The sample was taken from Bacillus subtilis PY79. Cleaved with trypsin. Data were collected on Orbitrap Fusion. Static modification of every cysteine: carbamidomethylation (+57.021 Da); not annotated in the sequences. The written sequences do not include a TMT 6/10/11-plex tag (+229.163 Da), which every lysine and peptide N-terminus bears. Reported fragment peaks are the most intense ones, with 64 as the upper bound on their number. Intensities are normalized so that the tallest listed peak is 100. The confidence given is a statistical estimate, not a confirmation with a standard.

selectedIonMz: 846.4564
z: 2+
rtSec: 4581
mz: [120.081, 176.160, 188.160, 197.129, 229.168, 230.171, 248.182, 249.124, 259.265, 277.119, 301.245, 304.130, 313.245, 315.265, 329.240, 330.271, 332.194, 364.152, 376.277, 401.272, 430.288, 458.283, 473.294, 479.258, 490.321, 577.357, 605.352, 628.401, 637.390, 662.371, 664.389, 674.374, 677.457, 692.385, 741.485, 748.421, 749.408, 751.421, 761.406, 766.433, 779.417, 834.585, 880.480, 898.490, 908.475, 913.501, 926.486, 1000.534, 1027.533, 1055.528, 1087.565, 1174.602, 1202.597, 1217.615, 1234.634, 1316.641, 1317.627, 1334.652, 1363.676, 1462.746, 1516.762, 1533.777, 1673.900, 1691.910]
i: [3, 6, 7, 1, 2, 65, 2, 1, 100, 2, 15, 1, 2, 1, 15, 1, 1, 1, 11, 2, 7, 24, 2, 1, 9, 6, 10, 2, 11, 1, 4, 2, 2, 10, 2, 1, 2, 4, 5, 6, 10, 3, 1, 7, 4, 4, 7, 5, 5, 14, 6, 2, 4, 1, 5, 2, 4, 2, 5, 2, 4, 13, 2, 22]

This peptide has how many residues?
Its length is 10 residues.

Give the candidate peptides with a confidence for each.
VEFSSFEFNK (prob. 99%)

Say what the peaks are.
120.081 (Imm-F) | 230.171 (intact tag) | 249.124 (EF-28 internal) | 277.119 (EF internal) | 301.245 (a1) | 329.240 (b1) | 364.152 (EFS internal) | 376.277 (y1) | 430.288 (a2) | 458.283 (b2) | 473.294 (y2-17) | 490.321 (y2) | 577.357 (a3) | 605.352 (b3) | 637.390 (y3) | 664.389 (a4) | 674.374 (b4-18) | 692.385 (b4) | 748.421 (y4-18) | 749.408 (y4-17) | 751.421 (a5) | 761.406 (b5-18) | 766.433 (y4) | 779.417 (b5) | 898.490 (a6) | 908.475 (b6-18) | 913.501 (y5) | 926.486 (b6) | 1000.534 (y6) | 1027.533 (a7) | 1055.528 (b7) | 1087.565 (y7) | 1174.602 (a8) | 1202.597 (b8) | 1217.615 (y8-17) | 1234.634 (y8) | 1316.641 (b9) | 1363.676 (y9) | 1691.910 (parent)